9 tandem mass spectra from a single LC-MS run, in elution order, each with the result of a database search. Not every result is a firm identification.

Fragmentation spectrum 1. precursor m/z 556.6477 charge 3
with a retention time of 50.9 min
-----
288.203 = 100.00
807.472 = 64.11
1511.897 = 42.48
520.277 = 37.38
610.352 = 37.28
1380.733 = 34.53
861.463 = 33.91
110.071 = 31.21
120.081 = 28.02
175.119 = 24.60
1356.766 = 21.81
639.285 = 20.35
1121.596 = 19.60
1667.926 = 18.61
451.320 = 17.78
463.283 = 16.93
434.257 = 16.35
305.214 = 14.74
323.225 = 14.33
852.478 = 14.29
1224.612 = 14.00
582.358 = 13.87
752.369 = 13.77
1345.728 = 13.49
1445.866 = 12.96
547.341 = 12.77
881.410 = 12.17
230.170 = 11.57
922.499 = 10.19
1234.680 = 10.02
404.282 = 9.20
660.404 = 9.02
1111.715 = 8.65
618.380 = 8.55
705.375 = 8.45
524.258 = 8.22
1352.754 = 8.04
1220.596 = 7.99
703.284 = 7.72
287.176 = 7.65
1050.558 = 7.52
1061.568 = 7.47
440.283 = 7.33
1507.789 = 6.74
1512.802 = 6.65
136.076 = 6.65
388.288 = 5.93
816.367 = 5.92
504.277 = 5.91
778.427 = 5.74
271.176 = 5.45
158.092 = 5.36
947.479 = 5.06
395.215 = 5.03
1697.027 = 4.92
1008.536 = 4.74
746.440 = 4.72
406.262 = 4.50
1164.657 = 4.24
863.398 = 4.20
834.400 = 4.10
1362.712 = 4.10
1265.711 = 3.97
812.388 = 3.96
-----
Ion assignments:
mz,ion
175.119,y1
288.203,y2
922.499,y7
1050.558,y8
1121.596,y9
1234.680,y10
434.257,b1
547.341,b2
618.380,b3
746.440,b4
1380.733,b9
158.092,y1-NH3
271.176,y2-NH3
1362.712,b9-H2O
406.262,a1
1667.926,precursor
136.076,imm Y
305.214,tag ion
Proposed peptide: [TMTpro]-ELAQQYETILR [99%]
Monoisotopic mass: 1666.9215 Da
Specificity: one end was not made by the enzyme

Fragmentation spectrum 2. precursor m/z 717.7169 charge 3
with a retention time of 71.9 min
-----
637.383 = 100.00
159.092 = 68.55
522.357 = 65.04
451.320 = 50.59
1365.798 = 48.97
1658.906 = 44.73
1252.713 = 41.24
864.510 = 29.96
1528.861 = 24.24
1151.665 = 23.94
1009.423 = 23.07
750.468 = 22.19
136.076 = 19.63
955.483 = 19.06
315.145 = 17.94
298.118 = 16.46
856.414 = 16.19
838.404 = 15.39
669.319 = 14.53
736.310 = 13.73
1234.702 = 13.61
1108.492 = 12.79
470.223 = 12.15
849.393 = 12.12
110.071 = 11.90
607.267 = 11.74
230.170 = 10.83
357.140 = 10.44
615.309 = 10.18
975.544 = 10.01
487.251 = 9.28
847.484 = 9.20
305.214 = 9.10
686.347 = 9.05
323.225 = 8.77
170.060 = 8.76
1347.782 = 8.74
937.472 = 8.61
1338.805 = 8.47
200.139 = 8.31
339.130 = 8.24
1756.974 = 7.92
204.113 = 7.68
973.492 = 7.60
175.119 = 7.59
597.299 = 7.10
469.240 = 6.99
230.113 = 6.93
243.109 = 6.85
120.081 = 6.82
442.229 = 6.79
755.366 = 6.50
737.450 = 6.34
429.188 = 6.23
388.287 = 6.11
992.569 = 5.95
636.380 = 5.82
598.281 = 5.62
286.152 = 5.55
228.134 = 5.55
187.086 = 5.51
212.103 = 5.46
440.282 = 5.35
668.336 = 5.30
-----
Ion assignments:
mz,ion
451.320,y1
522.357,y2
637.383,y3
750.468,y4
864.510,y5
992.569,y6
230.113,b2
487.251,b5
615.309,b6
686.347,b7
973.492,b10
847.484,y5-NH3
975.544,y6-NH3
212.103,b2-H2O
357.140,b4-NH3
469.240,b5-H2O
470.223,b5-NH3
597.299,b6-H2O
598.281,b6-NH3
668.336,b7-H2O
669.319,b7-NH3
755.366,b8-H2O
856.414,b9-H2O
955.483,b10-H2O
200.139,int. NL-CO
228.134,int. NL
243.109,int. QN
315.145,int. WQ
429.188,int. WQN
159.092,imm W
305.214,tag ion
Proposed peptide: QTSGLQASTVWQNLDAK[TMTpro] [99%]
Monoisotopic mass: 2150.1292 Da

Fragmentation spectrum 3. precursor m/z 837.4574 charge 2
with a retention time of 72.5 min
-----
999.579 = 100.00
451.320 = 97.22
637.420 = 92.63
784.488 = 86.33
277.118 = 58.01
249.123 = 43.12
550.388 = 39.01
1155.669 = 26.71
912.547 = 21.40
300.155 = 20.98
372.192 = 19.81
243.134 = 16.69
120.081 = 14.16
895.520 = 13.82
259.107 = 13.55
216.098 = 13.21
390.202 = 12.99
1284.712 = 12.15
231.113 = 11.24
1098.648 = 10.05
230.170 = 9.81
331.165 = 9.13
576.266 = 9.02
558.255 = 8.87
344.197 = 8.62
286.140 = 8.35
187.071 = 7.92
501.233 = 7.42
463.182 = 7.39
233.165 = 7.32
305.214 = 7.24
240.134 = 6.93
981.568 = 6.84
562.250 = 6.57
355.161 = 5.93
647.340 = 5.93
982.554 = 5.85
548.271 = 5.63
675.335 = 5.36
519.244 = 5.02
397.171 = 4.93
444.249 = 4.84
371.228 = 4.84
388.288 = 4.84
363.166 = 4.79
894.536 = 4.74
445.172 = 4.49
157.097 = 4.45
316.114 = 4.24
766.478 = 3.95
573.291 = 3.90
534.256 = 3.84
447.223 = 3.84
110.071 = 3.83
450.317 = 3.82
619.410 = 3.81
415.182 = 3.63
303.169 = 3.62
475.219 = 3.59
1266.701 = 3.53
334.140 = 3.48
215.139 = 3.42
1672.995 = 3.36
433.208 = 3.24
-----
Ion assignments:
mz,ion
451.320,y1
550.388,y2
637.420,y3
784.488,y4
912.547,y5
999.579,y6
1098.648,y7
1155.669,y8
1284.712,y9
277.118,b2
390.202,b3
519.244,b4
576.266,b5
675.335,b6
619.410,y3-H2O
766.478,y4-H2O
894.536,y5-H2O
895.520,y5-NH3
981.568,y6-H2O
982.554,y6-NH3
1266.701,y9-H2O
259.107,b2-H2O
372.192,b3-H2O
501.233,b4-H2O
558.255,b5-H2O
249.123,a2
548.271,a5
647.340,a6
157.097,int. GV
187.071,int. EG
215.139,int. IE-CO
216.098,int. SQ
243.134,int. IE
286.140,int. EGV
300.155,int. IEG
363.166,int. SQF
447.223,int. FIEG
120.081,imm F
305.214,tag ion
Proposed peptide: EFIEGVSQFSVK[TMTpro] [99%]
Monoisotopic mass: 1672.8997 Da

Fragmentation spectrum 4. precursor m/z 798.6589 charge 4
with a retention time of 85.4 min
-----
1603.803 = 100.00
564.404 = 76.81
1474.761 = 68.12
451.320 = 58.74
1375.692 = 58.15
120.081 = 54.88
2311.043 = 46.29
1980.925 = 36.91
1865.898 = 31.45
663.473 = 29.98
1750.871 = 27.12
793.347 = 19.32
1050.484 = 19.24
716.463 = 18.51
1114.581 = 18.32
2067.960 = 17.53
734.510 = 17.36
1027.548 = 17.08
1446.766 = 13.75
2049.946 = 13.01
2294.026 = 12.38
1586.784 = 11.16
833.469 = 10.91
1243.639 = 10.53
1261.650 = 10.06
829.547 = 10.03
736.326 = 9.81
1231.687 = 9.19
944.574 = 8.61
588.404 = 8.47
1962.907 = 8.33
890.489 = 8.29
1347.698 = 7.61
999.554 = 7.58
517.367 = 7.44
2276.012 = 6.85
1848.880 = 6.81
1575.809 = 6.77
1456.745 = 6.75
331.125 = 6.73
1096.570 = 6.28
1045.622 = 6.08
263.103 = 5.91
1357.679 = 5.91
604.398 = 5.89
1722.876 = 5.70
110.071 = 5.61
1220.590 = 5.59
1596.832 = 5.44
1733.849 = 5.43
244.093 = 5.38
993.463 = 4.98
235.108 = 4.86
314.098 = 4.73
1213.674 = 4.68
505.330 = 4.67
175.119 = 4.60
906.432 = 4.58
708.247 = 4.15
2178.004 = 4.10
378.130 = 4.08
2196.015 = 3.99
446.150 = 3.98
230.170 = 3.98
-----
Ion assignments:
mz,ion
451.320,y1
564.404,y2
663.473,y3
734.510,y4
505.330,b2
604.398,b3
833.469,b5
890.489,b6
1027.548,b7
1114.581,b8
1261.650,b9
1375.692,b10
1474.761,b11
1603.803,b12
1750.871,b13
1865.898,b14
1980.925,b15
2067.960,b16
2196.015,b17
2311.043,b18
1096.570,b8-H2O
1243.639,b9-H2O
1357.679,b10-H2O
1456.745,b11-H2O
1586.784,b12-NH3
1733.849,b13-NH3
1848.880,b14-NH3
1962.907,b15-H2O
2049.946,b16-H2O
2178.004,b17-H2O
2294.026,b18-NH3
999.554,a7
1347.698,a10
1446.766,a11
1575.809,a12
1722.876,a13
235.108,int. SF
244.093,int. QD
263.103,int. FD
331.125,int. DSQ
378.130,int. FDD
446.150,int. DDSQ
110.071,imm H
120.081,imm F
Proposed peptide: [TMTpro]-SIVNN[Deamidated]GHSFNVEFDDSQDFAVLK[TMTpro] [90%] or [TMTpro]-SIVN[Deamidated]NGHSFNVEFDDSQDFAVLK[TMTpro] [10%]
Same sequence; the site is what is uncertain.
Monoisotopic mass: 3190.6068 Da

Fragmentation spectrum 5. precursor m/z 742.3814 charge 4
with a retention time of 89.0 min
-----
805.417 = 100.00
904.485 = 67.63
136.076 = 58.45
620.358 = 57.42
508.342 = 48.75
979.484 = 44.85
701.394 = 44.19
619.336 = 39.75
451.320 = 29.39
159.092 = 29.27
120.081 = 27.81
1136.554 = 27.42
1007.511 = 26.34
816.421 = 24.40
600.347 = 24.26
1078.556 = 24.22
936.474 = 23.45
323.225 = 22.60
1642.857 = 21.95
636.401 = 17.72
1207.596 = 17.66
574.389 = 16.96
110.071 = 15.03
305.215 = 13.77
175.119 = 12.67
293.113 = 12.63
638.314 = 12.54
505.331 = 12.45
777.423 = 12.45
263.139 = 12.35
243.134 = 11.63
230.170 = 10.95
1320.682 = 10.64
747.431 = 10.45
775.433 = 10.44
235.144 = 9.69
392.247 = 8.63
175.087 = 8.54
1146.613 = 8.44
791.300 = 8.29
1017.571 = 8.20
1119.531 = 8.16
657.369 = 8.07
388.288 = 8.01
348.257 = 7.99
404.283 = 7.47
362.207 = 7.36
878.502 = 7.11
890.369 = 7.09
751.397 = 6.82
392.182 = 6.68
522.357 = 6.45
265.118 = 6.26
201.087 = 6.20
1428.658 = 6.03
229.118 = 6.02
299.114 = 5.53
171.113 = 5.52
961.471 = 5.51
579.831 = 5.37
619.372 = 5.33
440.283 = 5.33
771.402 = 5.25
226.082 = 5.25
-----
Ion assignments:
mz,ion
451.320,y1
508.342,y2
636.401,y3
878.502,y5
392.247,b1
505.331,b2
620.358,b3
936.474,b5
1007.511,b6
1136.554,b7
1428.658,b9
619.372,y3-NH3
747.431,y4-NH3
1119.531,b7-NH3
362.207,int. VYV
392.182,int. YEV
136.076,imm Y
159.092,imm W
305.215,tag ion
Proposed peptide: [TMTpro]-SLDW[Oxidation]NAEYEVYVVAENQQGK[TMTpro] [75%]

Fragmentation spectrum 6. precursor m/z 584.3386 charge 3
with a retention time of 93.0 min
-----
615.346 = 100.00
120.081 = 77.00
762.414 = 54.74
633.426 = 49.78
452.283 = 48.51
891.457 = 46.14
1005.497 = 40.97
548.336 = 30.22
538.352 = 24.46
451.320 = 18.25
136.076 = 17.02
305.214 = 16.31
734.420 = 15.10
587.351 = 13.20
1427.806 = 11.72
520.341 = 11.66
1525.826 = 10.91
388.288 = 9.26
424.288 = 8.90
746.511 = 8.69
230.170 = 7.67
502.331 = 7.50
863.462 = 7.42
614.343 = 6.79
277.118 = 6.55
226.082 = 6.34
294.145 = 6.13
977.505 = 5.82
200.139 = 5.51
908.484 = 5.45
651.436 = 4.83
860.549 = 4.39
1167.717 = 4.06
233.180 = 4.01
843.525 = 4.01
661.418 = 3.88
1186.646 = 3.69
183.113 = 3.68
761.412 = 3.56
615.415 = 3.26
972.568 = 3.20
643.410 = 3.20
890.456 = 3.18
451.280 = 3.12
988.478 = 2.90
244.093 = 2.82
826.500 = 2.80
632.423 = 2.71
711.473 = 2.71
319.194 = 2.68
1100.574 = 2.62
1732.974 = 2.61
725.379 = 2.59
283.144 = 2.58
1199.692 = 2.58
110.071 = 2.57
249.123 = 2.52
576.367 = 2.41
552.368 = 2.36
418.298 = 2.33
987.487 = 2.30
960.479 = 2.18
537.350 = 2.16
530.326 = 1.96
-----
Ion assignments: none
Proposed peptide: no peptide assigned

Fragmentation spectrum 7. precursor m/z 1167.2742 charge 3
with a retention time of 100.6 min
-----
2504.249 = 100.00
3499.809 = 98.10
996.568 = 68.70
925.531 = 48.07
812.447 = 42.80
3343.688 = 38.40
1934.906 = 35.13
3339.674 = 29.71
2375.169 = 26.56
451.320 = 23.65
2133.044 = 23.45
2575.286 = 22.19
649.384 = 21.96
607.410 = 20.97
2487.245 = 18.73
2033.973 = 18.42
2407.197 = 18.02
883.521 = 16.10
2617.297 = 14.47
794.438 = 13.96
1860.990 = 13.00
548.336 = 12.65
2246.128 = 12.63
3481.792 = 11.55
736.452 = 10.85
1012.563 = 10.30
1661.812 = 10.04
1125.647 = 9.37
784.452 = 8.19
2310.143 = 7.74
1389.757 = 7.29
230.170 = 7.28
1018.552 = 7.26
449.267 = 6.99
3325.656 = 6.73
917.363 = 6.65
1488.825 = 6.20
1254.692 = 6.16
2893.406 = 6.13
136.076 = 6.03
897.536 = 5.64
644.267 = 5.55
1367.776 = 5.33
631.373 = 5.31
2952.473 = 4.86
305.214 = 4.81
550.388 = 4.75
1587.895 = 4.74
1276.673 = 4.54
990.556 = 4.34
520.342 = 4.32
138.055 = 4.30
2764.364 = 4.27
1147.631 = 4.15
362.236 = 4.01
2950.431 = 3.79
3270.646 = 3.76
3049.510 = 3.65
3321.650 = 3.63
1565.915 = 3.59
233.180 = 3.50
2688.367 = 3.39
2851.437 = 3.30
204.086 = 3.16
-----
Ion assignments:
mz,ion
451.320,y1
550.388,y2
607.410,y3
736.452,y4
883.521,y5
1012.563,y6
1125.647,y7
1254.692,y8
1367.776,y9
1565.915,y11
1860.990,y14
2310.143,y18
2407.197,y19
2504.249,y20
2575.286,y21
2688.367,y22
2851.437,y23
2952.473,y24
362.236,b1
449.267,b2
548.336,b3
649.384,b4
812.447,b5
925.531,b6
996.568,b7
1934.906,b16
2033.973,b17
2133.044,b18
2246.128,b19
2375.169,b20
2617.297,b22
2764.364,b23
2893.406,b24
2950.431,b25
3049.510,b26
631.373,b4-H2O
794.438,b5-H2O
520.342,a3
784.452,a5
897.536,a6
3499.809,precursor
644.267,int. PPGNYD
136.076,imm Y
305.214,tag ion
Proposed peptide: [TMTpro]-GSVTYIAPPGNYDASDVVLELEFEGVK[TMTpro] with a sodium ion in place of a proton (+21.982 Da); the site is not settled [90%]

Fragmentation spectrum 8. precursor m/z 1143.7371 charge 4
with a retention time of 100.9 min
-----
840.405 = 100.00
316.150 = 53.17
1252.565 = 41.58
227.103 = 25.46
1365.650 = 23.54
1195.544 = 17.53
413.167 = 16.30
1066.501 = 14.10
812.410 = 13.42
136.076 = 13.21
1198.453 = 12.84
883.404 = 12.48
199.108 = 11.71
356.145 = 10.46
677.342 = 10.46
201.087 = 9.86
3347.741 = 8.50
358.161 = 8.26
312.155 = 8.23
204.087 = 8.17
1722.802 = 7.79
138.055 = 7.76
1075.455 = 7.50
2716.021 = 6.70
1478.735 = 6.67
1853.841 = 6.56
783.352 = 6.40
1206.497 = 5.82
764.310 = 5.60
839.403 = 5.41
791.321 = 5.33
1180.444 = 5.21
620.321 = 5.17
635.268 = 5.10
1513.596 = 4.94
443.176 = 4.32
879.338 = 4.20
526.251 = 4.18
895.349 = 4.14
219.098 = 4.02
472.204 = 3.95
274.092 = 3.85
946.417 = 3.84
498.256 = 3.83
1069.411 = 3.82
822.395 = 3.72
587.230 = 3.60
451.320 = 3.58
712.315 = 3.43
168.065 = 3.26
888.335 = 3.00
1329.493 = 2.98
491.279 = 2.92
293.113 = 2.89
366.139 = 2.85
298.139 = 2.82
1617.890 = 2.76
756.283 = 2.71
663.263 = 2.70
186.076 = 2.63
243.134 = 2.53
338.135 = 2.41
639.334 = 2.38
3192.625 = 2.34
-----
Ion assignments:
mz,ion
219.098,y2
316.150,y3
1513.596,y13
491.279,b2
620.321,b3
677.342,b4
840.405,b5
1066.501,b7
1195.544,b8
1252.565,b9
1365.650,b10
1478.735,b11
1722.802,b13
1853.841,b14
201.087,y2-H2O
298.139,y3-H2O
822.395,b5-H2O
812.410,a5
199.108,int. PQ[Deamidated]-CO
227.103,int. PQ[Deamidated]
243.134,int. LE
293.113,int. YE
312.155,int. PVD
338.135,int. PQ[Deamidated]E-H2O
356.145,int. PQ[Deamidated]E
358.161,int. LED
413.167,int. PQ[Deamidated]EG
443.176,int. PSEE
472.204,int. PSSEA
526.251,int. PQ[Deamidated]EGI
635.268,int. PSSEAY
639.334,int. PQ[Deamidated]EGIL
663.263,int. PSEEGY
136.076,imm Y
Proposed peptide: [TMTpro]-GEEGYPQ[Deamidated]EGILEDMPVDPSSEAYEMPSEEGYQDYEPEA [90%]
Monoisotopic mass: 4570.9165 Da

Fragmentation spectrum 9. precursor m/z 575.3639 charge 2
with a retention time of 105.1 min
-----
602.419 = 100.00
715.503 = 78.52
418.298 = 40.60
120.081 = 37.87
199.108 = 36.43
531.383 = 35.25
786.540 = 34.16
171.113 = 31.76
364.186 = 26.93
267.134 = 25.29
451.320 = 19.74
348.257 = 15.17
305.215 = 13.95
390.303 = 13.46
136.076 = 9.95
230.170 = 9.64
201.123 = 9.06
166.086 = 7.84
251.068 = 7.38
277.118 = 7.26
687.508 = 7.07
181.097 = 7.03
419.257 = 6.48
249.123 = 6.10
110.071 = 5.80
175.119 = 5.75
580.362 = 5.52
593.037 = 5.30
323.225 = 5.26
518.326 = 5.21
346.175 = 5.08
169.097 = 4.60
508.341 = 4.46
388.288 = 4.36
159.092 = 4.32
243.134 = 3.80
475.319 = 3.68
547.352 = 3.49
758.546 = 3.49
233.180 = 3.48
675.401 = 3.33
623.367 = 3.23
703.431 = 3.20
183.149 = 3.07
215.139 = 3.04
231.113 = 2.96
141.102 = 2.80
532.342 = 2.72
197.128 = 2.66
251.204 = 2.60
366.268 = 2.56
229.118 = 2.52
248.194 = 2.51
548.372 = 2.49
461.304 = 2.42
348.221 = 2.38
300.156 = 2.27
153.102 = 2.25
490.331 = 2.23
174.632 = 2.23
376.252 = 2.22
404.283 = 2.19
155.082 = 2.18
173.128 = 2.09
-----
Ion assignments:
mz,ion
166.086,y1
267.134,y2
364.186,y3
418.298,b1
531.383,b2
602.419,b3
715.503,b4
786.540,b5
249.123,y2-H2O
346.175,y3-H2O
390.303,a1
687.508,a4
758.546,a5
141.102,int. AP-CO
169.097,int. AP
171.113,int. PT-CO
181.097,int. PT-H2O
199.108,int. PT
120.081,imm F
305.215,tag ion
Proposed peptide: [TMTpro]-ILALAPTF [99%]
Monoisotopic mass: 1148.7130 Da
Specificity: one end was not made by the enzyme

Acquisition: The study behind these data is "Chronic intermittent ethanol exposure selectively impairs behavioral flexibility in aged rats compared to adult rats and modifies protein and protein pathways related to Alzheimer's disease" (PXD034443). Taxon: Rattus norvegicus. Sample details: material: hippocampus; time: young adult (8 weeks old at start); tmt mix: ethanol gavage and water gavage rats; fraction: 21. The proteins had been digested by trypsin. The mass spectrometer used for acquisition was Q Exactive HF.